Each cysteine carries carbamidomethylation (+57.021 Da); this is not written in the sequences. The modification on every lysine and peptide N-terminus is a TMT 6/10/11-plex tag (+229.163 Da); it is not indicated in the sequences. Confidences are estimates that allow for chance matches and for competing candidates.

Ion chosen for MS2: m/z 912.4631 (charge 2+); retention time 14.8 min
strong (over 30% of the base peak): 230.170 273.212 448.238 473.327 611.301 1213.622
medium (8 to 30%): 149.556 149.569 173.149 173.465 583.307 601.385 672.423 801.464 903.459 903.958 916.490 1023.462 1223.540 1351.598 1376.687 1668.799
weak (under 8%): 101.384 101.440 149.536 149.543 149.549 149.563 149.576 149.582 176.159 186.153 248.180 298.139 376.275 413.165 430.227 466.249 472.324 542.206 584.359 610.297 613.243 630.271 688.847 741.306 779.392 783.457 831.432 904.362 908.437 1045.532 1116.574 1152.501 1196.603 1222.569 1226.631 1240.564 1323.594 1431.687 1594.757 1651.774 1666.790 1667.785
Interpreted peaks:
376.275: y1
473.327: y2
601.385: y3
672.423: y4
801.464: y5
916.490: y6
1045.532: y7
1116.574: y8
1213.622: y9
1376.687: y10
688.847: y10++
448.238: b1
611.301: b2
779.392: b4
908.437: b5
1023.462: b6
1152.501: b7
1223.540: b8
1351.598: b9
584.359: y3-NH3
783.457: y5-H2O
1196.603: y9-NH3
583.307: a2
903.459: parent-H2O++
903.958: parent-NH3++
298.139: internal PAE
413.165: internal PAED
542.206: internal PAEDE
613.243: internal PAEDEA
230.170: cleaved tag
Top hit: W[Dioxidation]YPAEDEAQPK (0.90)
Formula: C77[13C]8H124N16[15N]2O26
Intensity explained: 74%
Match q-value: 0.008
Source protein: 60S ribosomal protein L6 (CTHT_0009640, G0S0D6)
Taxon: Chaetomium thermophilum
Observed mass: 1822.912 Da
Order not fixed by the main ion series: none

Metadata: Organism: Thermochaetoides thermophila. Recorded for this sample: strain: CGMCC 3.17990; material: mycelium; medium: CCM medium; time: 3 days growth; temperature: 30, 50 and 55 °C mixed in one TMT set; fraction: 3. Digestion of the proteins employed trypsin. Measured on Q Exactive Plus (HCD).